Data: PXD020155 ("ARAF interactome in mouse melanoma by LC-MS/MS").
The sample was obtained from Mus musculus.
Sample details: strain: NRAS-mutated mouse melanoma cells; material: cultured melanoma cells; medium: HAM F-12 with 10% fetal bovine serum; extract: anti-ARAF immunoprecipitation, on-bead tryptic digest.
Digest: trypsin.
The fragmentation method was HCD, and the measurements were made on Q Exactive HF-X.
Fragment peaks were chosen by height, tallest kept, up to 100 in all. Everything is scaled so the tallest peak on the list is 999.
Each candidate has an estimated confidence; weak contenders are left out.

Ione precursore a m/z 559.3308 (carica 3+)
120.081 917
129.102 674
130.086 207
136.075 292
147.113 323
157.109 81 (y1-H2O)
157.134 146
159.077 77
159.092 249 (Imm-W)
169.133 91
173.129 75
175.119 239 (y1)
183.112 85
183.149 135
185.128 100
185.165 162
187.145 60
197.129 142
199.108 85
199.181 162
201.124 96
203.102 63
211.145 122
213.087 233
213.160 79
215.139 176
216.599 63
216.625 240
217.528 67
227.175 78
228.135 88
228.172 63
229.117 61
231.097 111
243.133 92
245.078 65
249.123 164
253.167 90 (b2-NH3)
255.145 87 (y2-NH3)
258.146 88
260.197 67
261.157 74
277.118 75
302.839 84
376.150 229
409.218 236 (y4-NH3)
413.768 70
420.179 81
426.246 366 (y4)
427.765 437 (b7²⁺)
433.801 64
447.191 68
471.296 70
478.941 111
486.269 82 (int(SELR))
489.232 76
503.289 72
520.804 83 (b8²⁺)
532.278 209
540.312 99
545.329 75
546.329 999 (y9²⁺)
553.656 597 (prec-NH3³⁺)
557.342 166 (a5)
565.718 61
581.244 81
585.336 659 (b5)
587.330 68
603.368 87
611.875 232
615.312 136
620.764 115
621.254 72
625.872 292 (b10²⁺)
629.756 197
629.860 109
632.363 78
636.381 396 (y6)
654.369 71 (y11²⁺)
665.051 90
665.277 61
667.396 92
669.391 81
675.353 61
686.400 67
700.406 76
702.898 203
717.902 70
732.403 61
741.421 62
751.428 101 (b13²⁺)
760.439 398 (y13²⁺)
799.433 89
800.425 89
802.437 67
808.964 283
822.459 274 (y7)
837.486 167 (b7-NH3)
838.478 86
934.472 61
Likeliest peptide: RLVSELRWPIPGPR, 99%
Formula: C77H126N24O18
Calculated mass: 1674.9682 Da
Matched intensity: 38%
Bonds covered: 7 of 13
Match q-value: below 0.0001
Source protein: 3'-5' exoribonuclease HELZ2 (Helz2, E9QAM5)
Protein positions: 2375-2388
Organism: Mus musculus
Measured neutral mass: 1674.971 Da